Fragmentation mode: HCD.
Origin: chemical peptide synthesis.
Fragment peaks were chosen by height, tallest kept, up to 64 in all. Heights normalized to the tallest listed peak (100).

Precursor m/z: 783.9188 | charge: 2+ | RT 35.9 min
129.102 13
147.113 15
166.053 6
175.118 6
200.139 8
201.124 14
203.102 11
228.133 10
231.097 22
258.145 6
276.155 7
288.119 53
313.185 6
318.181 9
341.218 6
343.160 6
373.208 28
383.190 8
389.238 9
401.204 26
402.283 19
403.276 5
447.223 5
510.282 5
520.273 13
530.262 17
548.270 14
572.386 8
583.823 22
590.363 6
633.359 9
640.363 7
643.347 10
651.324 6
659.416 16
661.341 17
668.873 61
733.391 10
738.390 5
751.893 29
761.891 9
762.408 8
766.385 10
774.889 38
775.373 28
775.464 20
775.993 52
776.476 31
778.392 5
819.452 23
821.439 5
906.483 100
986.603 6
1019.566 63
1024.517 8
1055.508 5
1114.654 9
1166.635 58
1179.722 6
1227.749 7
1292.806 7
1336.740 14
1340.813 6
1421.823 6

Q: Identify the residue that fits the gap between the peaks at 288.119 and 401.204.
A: The interval measures 113.085 and matches leucine or isoleucine (L/I), residue mass 113.084.

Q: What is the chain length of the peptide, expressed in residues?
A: Number of residues: 14.

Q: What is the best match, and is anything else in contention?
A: TEGLFISC[+57.0215]SAVRVK, probability 99%

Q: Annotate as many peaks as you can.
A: y8 (906.483), y9 (1019.566), y12++ (668.873), y10 (1166.635), b3 (288.119), a4 (373.208), b4 (401.204), y7 (819.452), b2 (231.097), y10++ (583.823), y3 (402.283), b5-H2O (530.262), b12++ (661.341), y6 (659.416), y1 (147.113), internal-IS (201.124), y12 (1336.740), b5 (548.270), a5 (520.273), y1-H2O (129.102), a2 (203.102), b6-H2O (643.347), y13++ (733.391), internal-GLF (318.181), y5 (572.386), b4-H2O (383.190), y11++ (640.363), internal-SAV (258.145), internal-EGLF (447.223), y9++ (510.282)

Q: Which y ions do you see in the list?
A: y1, y3, y5, y6, y7, y8, y9, y10, y11, y12 and y13.

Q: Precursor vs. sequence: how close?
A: Error -0.3 ppm vs. calculated m/z 783.9191.

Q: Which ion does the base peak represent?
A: Ion: y8. m/z: 906.483. Corresponds to the last 8 residues (SCSAVRVK), charge 1+.